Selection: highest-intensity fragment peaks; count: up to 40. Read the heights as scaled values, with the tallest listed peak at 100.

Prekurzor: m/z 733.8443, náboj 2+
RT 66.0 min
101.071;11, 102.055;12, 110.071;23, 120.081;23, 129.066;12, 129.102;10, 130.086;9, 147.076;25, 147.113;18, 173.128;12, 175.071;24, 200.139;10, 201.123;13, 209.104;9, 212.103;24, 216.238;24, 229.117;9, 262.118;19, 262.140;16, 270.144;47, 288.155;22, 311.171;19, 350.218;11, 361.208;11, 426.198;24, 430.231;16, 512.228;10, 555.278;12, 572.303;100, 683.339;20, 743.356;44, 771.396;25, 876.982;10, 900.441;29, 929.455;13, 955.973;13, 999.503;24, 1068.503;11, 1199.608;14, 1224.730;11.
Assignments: 743.356 (y7) | 120.081 (immonium F) | 262.118 (b2) | 147.113 (y1) | 430.231 (y4) | 929.455 (y9) | 102.055 (immonium E) | 129.102 (y1-H2O) | 130.086 (y1-NH3)
Peptide: FNFESVPESPGEK
Confidence in the match: 0.90
Could also be: none close
Modified residues: none
Theoretical neutral mass: 1465.6725 Da
Precursor mass error: +1.0 ppm
Intensity explained: 21%
Bonds covered: 5 of 12
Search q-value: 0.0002
From protein: Trafficking protein particle complex subunit 9 (Trappc9, Q3U0M1)
Protein positions: 945-957
Species: Mus musculus
Measured neutral mass: 1465.674 Da
Order not fixed by the main ion series: F1-N2, F3-E4, S5-V6, P7-S9, P10-E12
Likely also present: SSLATMAHAQSLVEAQPNVDK (3+, m/z 733.04): 175.071 (b2) | 262.140 (y2) | 288.155 (b3) | 361.208 (y3) | 572.303 (y5) | 771.396 (y7) | 900.441 (y8) | 999.503 (y9)

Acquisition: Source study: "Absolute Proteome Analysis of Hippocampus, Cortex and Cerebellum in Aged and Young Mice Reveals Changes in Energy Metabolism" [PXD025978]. The material is from Mus musculus. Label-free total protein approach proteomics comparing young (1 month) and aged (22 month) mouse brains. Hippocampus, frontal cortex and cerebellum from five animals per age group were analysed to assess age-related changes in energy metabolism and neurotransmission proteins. Recorded for this sample: strain: C57BL/10J; extract: SDS lysate, MED FASP LysC and trypsin digest. The protease used was trypsin. Fragmentation: HCD; instrument: Q Exactive HF.